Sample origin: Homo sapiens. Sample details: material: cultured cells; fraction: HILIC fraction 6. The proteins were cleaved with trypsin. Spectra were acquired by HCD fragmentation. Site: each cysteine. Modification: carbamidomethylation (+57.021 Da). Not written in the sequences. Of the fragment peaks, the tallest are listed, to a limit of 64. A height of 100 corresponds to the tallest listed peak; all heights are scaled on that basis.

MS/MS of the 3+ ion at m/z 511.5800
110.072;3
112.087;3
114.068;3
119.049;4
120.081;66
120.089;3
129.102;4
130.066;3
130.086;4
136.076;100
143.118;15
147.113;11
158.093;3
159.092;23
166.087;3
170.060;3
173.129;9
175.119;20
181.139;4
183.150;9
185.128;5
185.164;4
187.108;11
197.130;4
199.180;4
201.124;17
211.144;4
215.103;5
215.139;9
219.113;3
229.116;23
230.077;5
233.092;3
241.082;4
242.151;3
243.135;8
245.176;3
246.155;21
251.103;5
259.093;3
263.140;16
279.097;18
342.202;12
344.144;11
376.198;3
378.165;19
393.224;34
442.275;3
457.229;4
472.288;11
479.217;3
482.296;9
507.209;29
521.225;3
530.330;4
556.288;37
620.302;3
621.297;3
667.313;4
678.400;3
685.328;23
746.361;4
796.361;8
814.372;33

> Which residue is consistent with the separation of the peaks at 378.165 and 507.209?
Gap: 129.044 | Match: glutamate (E) | Residue mass: 129.043

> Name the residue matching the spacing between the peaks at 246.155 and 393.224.
The spacing comes out at 147.069. That corresponds to phenylalanine (F), residue mass 147.068.

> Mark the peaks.
175.119 (y1 +R), 246.155 (y2 +A), 393.224 (y3 +F), 556.288 (y4 +Y), 685.328 (y5 +E), 814.372 (y6 +E), 457.229 (y7++ +V), 279.097 (b2 +YD), 378.165 (b3 +V), 507.209 (b4 +E), 158.093 (y1-NH3), 376.198 (y3-NH3), 667.313 (y5-H2O), 796.361 (y6-H2O), 251.103 (a2), 479.217 (a4), 187.108 (DV-CO internal), 215.103 (DV internal), 215.139 (EI-CO internal), 219.113 (FA internal), 241.082 (EE-H2O internal), 243.135 (EI internal), 259.093 (EE internal), 342.202 (VEI internal), 344.144 (DVE internal), 521.225 (VEEY internal), 112.087 (Imm-R-NH3), 120.081 (Imm-F), 136.076 (Imm-Y)

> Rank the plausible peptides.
{"YDVEIVEEYFAR": "99%"}

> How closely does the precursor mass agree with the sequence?
m/z calculated: 511.5804. Resulting error: -0.8 ppm.

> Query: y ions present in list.
y1, y2, y3, y4, y5, y6 and y7.